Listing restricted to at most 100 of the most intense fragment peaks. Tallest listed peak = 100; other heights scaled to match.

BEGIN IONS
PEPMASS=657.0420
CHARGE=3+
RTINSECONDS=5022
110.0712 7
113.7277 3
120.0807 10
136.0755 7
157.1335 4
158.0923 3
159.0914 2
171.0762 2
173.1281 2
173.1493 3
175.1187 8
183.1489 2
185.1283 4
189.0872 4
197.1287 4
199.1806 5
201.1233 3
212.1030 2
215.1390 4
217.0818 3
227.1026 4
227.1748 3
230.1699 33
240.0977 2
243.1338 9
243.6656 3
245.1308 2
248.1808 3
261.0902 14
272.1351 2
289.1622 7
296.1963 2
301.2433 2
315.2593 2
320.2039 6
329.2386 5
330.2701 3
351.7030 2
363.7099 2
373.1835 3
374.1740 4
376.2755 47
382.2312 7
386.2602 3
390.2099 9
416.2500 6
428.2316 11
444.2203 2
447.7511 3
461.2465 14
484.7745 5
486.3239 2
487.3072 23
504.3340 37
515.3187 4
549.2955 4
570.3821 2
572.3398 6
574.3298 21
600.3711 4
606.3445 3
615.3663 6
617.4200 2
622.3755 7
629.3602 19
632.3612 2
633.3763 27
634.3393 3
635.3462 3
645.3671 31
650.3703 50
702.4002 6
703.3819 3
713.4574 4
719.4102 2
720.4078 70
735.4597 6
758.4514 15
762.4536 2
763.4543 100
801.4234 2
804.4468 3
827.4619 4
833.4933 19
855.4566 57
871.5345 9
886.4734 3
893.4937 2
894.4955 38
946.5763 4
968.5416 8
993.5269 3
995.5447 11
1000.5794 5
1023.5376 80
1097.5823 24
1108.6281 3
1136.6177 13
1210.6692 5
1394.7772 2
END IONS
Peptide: [+229.1629]-VGTYLMELLSEQK[+229.1629] - 99%
Modified residues: a TMT 6/10/11-plex tag on the N-terminus and a TMT 6/10/11-plex tag on K13
Formula: C83[13C]8H151N17[15N]2O26S
Precursor error: +1.7 ppm
Intensity explained: 62%
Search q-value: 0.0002
Species: Mus musculus
Identified fragments: imm. Y (136.0755); internal-LS-CO (173.1281); internal-SE-CO (189.0872); internal-LL-CO (199.1806); internal-LS (201.1233); internal-EL-CO (215.1390); internal-SE (217.0818); internal-LL (227.1748); cleaved tag (230.1699); internal-EL (243.1338); internal-LM (245.1308); internal-ME (261.0902); a1+ (301.2433); b1+ (329.2386); y4-H2O++ (351.7030); internal-LME (374.1740); y1+ (376.2755); b2+ (386.2602); y2-H2O+ (486.3239); b3+ (487.3072); y2+ (504.3340); y3-H2O+ (615.3663); a4+ (622.3755); b4-H2O+ (632.3612); y3+ (633.3763); b4+ (650.3703); y4-H2O+ (702.4002); y4-NH3+ (703.3819); y4+ (720.4078); a5+ (735.4597); b5+ (763.4543); y5+ (833.4933); b6+ (894.4955); y6+ (946.5763); a7+ (995.5447); b7+ (1023.5376); a8+ (1108.6281); b8+ (1136.6177)
Probably mixed in: [+229.1629]-WVGGPEIELIAIATGGR (3+, m/z 656.71): y1+ (175.1187); y3+ (289.1622); y4+ (390.2099); y5+ (461.2465); b2+ (515.3187); b3+ (572.3398); y6+ (574.3298); b4+ (629.3602); y7+ (645.3671); y8+ (758.4514); b6+ (855.4566); y9+ (871.5345); b7+ (968.5416); y10+ (1000.5794); b8+ (1097.5823); b9+ (1210.6692)

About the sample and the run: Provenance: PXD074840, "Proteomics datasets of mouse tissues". Organism: Mus musculus. Sample details: strain: C57BL/6N; sex: male and female mixed in TMT set. Proteolytic enzyme: trypsin. Fragmentation by HCD; spectra measured on Orbitrap Exploris 240.